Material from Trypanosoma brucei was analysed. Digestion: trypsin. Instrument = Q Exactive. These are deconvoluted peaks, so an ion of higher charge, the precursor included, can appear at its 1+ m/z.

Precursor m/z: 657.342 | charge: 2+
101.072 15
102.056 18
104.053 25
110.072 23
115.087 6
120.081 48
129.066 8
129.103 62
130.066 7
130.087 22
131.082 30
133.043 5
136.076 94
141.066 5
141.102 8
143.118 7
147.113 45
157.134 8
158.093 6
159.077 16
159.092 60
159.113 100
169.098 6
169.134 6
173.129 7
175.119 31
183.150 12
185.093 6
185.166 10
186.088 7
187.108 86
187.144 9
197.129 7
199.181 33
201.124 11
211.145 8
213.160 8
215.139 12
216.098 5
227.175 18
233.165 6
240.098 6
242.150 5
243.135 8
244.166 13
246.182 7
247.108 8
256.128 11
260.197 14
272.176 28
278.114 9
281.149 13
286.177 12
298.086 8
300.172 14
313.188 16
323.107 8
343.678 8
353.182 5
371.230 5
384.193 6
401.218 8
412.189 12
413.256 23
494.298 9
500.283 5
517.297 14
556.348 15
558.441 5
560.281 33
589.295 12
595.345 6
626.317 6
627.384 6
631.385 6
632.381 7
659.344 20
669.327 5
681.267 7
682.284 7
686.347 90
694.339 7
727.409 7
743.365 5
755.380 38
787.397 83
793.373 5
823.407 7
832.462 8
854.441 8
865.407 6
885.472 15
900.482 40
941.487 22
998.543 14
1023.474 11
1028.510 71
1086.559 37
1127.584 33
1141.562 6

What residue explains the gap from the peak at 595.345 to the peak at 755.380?
The peaks are 160.035 apart, matching cysteine (C) with carbamidomethylation with residue mass 160.031.

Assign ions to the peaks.
147.11: y_1 +K
494.30: y_4 +SLF
595.35: y_5 +T
755.38: y_6 +C[Carbamidomethyl]
854.44: y_7 +V
941.49: y_8 +S
1028.51: y_9 +S
1127.58: y_10 +V
187.11: b_2 +SV
286.18: b_3 +V
129.10: y_1-H2O
130.09: y_1-NH3
169.10: b_2-H2O
159.11: a_2
120.08: imm F
133.04: imm C(cam)

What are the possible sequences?
#1 SVVSSVC[Carbamidomethyl]TSLFK, probability 98%

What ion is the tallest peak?
The ion at m/z 159.113 is a_2, corresponding to the first 2 residues (SV), charge 1+, minus CO.

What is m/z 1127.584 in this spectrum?
Ion y_10 is the peak at m/z 1127.584: the last 10 residues (VSSVCTSLFK), charge 1+.